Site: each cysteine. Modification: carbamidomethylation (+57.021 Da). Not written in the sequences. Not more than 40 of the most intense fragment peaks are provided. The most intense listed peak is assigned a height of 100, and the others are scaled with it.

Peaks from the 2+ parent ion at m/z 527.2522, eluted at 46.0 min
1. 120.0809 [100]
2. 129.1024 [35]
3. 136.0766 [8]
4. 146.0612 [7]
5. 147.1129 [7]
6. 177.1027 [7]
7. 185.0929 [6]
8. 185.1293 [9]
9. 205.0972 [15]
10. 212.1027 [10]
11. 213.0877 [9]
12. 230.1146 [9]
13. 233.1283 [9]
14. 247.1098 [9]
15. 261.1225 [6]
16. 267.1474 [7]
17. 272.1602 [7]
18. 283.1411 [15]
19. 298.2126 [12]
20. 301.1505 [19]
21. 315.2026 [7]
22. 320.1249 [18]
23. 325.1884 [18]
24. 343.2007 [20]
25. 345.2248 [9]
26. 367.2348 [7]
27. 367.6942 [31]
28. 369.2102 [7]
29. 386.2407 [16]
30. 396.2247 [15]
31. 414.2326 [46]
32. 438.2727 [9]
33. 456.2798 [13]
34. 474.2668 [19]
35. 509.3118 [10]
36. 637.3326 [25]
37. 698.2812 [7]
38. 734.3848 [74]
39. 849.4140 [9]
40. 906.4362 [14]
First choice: FGDPYELGR (confidence 0.99)
Modifications: none; Explained intensity: 53%; Source protein: DNA, SC003 (AO090003000412, Q2ULH3); Position in protein: 241-249; Protein's organism: Aspergillus oryzae; Order taken from the database: L7-R9
What each peak is: immonium F 120.0809, immonium Y 136.0766, a2 177.1027, DP-CO internal 185.0929, b2 205.0972, DP internal 213.0877, PY-CO internal 233.1283, PY internal 261.1225, b3 320.1249, y3 345.2248, y6^2+ 367.6942, y4 474.2668, y5 637.3326, y6 734.3848, y7 849.4140, y8 906.4362

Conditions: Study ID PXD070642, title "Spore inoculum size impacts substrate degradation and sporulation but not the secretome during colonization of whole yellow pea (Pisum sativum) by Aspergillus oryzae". Organisms in this study: Lathyrus oleraceus and Aspergillus oryzae RIB40. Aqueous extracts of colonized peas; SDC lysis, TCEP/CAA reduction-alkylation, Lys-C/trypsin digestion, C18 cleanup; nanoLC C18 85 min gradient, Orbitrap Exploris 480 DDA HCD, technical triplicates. Conditions of this sample: material: aqueous extract of colonized pea; time: 7 days; medium: whole yellow pea (solid-state fermentation). Digest: trypsin. Which instrument? Orbitrap Exploris 480.